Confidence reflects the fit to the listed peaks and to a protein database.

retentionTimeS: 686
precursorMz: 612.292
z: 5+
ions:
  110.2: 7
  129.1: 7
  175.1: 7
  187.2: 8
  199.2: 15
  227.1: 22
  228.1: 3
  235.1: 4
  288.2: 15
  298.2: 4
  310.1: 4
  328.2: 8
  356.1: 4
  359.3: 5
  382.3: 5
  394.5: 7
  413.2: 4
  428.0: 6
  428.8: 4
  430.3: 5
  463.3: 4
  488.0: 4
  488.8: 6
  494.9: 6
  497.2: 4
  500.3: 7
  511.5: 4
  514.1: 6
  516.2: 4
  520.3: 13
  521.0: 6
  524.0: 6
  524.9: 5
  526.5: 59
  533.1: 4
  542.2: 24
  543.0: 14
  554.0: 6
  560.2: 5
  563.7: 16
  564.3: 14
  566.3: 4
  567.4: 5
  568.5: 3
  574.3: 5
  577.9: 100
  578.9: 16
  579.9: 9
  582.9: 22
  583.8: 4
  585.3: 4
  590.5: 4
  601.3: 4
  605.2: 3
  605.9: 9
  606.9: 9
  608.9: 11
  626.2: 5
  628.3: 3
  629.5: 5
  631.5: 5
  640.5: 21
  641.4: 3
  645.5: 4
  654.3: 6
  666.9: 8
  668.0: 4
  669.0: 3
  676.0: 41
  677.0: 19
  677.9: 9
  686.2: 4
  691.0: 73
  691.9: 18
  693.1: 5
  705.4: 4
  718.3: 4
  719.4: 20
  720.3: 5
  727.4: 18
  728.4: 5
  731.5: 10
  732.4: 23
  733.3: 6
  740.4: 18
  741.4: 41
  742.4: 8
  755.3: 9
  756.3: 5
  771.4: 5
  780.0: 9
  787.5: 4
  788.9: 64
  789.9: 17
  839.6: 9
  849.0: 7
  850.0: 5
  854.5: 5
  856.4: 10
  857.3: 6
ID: RRDEEPAATGAPETPEADGGGHTTSHAALR (secure)
Bond coverage: 17 of 29
Protein match: QKR58E-1 (qkr58E-1, O44435)
Residues: 20-49
Species: Drosophila melanogaster
Observed mass: 3056.424 Da
Stretches of unproven order: R1-E5, P6-G10, P12-E13, G19-H22
Peak annotations: {"b11++": 577.9, "b13++": 691.0, "y16++": 788.9, "y16+++": 526.5, "y14++": 676.0, "b14++": 741.4, "b10++": 542.2, "y12++": 582.9, "y13++": 640.5, "y15++": 740.4, "y2": 288.2, "prec-H2O^5": 608.9, "y15-H2O++": 731.5, "y8": 856.4, "y16-H2O++": 780.0, "y17++": 839.6, "y7": 755.3, "y1": 175.1, "a1": 129.1, "immonium H": 110.2, "y8 isotope": 857.3, "y6": 654.3, "y4": 430.3, "y5": 567.4, "y7 isotope": 756.3, "y3": 359.3, "b5": 686.2}

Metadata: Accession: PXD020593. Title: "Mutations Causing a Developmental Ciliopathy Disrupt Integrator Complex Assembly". Organisms in this study: Drosophila melanogaster and Homo sapiens. Digested with trypsin. Measurements were performed with Orbitrap Fusion as the instrument. Fragment masses are of low resolution, good to about 0.5 m/z.